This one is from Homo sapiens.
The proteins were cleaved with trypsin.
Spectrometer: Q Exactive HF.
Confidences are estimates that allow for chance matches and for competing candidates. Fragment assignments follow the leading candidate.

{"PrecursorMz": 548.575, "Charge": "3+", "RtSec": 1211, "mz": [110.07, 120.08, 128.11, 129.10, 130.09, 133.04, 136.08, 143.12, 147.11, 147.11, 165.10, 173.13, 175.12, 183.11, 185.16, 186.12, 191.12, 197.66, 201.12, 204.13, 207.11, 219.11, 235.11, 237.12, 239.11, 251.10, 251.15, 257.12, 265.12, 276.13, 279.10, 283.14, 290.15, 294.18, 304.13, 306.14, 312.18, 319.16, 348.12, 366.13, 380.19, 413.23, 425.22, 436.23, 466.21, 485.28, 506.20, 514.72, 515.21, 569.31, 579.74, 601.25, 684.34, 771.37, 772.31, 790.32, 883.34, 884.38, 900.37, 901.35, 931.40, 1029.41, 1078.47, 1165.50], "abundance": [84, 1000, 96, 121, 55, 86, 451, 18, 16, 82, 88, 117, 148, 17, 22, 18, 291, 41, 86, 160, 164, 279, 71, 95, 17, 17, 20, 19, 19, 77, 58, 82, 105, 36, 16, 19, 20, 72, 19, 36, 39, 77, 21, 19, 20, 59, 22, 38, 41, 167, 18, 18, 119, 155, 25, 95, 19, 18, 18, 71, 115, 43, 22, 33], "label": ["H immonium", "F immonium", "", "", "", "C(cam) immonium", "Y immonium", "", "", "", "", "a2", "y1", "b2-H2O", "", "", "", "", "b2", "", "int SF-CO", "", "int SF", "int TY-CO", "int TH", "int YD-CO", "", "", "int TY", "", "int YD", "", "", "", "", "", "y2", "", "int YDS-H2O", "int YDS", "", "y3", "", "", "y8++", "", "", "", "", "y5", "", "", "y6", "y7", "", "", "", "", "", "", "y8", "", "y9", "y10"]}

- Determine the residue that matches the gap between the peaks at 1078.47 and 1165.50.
  Between the peaks lies a gap of 87.03, matching serine (S), for which the residue mass is 87.03.

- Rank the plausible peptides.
  1. VTYDSFC(+57.02)SN(+0.98)GVTHR: 0.99

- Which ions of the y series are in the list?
  y1, y2, y3, y5, y6, y7, y8, y9 and y10.

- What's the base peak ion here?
  At m/z 120.08 the ion is F immonium, which denotes the immonium ion of phenylalanine.

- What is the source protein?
  Integrin beta-2 (ITGB2, P05107), residues 380 to 393.

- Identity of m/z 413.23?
  Peak m/z 413.23 -> y3: the last 3 residues (THR), charge 1+.